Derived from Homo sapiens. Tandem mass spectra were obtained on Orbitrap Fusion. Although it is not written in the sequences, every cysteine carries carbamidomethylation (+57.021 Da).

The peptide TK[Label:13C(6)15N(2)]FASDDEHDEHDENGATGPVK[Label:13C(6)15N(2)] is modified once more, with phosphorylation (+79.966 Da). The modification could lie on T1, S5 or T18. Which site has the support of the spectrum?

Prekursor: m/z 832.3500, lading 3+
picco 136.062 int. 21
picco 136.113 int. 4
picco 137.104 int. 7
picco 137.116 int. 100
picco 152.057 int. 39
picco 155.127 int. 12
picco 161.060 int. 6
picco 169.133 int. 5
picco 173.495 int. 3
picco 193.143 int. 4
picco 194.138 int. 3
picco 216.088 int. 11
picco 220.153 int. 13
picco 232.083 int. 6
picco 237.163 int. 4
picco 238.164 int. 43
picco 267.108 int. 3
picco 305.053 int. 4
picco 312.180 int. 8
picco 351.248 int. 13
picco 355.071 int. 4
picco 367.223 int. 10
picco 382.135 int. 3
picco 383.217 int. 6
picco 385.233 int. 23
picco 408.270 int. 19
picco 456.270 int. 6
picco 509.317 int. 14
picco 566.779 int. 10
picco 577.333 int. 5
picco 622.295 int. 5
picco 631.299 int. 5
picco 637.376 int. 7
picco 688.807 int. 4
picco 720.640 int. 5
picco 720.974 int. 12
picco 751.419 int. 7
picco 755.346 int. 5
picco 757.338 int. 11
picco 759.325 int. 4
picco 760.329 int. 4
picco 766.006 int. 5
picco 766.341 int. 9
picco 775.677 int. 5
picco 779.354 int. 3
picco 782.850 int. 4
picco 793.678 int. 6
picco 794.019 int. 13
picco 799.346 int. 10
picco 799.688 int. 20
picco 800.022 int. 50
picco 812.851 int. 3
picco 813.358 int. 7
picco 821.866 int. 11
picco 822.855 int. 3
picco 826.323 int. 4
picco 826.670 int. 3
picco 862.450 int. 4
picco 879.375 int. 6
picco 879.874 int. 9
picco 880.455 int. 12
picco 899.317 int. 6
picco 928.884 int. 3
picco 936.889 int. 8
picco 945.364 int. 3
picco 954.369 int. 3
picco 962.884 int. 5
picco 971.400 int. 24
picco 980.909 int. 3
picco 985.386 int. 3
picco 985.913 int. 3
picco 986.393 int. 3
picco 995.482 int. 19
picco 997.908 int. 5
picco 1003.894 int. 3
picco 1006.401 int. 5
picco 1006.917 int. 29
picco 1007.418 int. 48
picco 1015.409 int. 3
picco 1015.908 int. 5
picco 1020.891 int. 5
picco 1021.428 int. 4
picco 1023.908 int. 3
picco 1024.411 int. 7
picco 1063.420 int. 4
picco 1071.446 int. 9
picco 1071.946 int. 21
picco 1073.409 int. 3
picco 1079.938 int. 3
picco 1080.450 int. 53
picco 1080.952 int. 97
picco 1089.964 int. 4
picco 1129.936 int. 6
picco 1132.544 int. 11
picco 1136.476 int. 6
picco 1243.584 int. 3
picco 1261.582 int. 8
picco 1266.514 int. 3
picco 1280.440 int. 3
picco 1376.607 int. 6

b2 at 238.164, b3 at 385.233 and b4 at 456.270 will fit S5 but will not fit T1. The signal assigned to y5 at 509.317, y9 at 880.455 and y10 at 995.482 is compatible with S5 and not with T18. site: S5 | peptide: TK[Label:13C(6)15N(2)]FAS[Phospho]DDEHDEHDENGATGPVK[Label:13C(6)15N(2)].

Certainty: 99%
Peak labels:
155.127	y1
351.248	y3
408.270	y4
509.317	y5
637.376	y7
751.419	y8
880.455	y9
995.482	y10
1132.544	y11
566.779	y11(2+)
1261.582	y12
631.299	y12(2+)
1376.607	y13
688.807	y13(2+)
757.338	y14(2+)
821.866	y15(2+)
879.375	y16(2+)
936.889	y17(2+)
238.164	b2
385.233	b3
456.270	b4
137.116	y1-18
862.450	y9-18
1243.584	y12-18
622.295	y12-18(2+)
812.851	y15-18(2+)
813.358	y15-17(2+)
971.400	y18-98(2+)
1006.917	y19-98(2+)
1080.450	y20-98(2+)
220.153	b2-18
367.223	b3-18
755.346	b7-98
1136.476	b10-98
1023.908	b19-98(2+)
799.688	prec-98(3+)
826.670	prec-17(3+)
267.108	internal-EH
382.135	internal-DEH
800.022	prec-98(3+) isotope
879.874	y16(2+) isotope
1007.418	y19-98(2+) isotope
1024.411	b19-98(2+) isotope
1080.952	y20-98(2+) isotope